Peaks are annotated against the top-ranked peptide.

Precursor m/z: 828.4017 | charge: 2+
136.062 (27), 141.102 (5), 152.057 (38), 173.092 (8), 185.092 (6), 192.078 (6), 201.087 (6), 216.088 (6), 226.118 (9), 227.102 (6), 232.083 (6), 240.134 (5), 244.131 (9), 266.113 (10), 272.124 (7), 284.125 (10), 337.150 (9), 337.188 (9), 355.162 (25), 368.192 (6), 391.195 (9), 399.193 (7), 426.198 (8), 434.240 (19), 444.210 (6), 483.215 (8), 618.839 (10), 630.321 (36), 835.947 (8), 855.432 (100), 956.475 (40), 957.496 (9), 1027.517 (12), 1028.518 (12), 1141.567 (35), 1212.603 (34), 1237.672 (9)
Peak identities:
y(3): 391.195
y(6): 630.321
y(8): 855.432
y(9): 956.475
y(10): 1027.517
y(11): 1141.567
y(12): 1212.603
b(2): 201.087
b(5): 444.210
b(3)-H2O: 284.125
b(4)-H2O: 355.162
b(5)-H2O: 426.198
a(2): 173.092
int PQ: 226.118
int PAA: 240.134
int ATA: 244.131
int QPAA: 368.192
y(10) isotope: 1028.518
Best match: EATAAANATPQPAASER (prob. 99%)
Mods: none
Calculated mass: 1654.7911 Da
Intensity explained: 64%
Order taken from the database: E1-A2, T3-A5, P10-Q11, P12-A14, S15-R17

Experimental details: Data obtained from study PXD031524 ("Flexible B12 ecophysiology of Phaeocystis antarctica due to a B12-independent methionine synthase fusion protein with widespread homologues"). Sample origin: Phaeocystis antarctica. enzyme=trypsin. MS instrument: Q Exactive.